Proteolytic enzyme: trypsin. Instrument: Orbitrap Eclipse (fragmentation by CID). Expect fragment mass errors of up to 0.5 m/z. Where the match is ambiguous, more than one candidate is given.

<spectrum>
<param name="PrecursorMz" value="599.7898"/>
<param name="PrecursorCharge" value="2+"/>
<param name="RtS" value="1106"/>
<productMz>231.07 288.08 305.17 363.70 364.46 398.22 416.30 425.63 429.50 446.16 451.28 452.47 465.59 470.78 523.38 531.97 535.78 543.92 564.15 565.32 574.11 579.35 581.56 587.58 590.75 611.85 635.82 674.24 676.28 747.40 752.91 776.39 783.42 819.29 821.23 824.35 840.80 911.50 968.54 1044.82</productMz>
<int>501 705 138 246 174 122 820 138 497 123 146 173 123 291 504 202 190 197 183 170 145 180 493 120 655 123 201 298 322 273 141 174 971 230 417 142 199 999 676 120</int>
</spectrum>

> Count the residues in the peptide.
The peptide is 8 residues long.

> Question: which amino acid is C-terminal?
Aspartate [D].

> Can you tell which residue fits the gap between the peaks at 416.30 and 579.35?
The match is tyrosine (Y): gap 163.05, residue mass 163.06.

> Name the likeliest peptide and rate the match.
(tmtpro)-M(ox)APYQGPD
Confidence in the match: 0.99

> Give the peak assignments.
231.07 [y2], 288.08 [y3], 398.22 [y4-18], 416.30 [y4], 452.47 [b1], 523.38 [b2], 579.35 [y5], 590.75 [precursor-18^2], 676.28 [y6], 747.40 [y7], 783.42 [b4], 911.50 [b5], 968.54 [b6]

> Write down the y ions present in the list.
y2, y3, y4, y5, y6 and y7.

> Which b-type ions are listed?
b1, b2, b4, b5 and b6.

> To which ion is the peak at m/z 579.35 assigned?
m/z 579.35 is labelled y5, which refers to the last 5 residues (YQGPD), charge 1+.

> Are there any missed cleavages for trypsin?
None.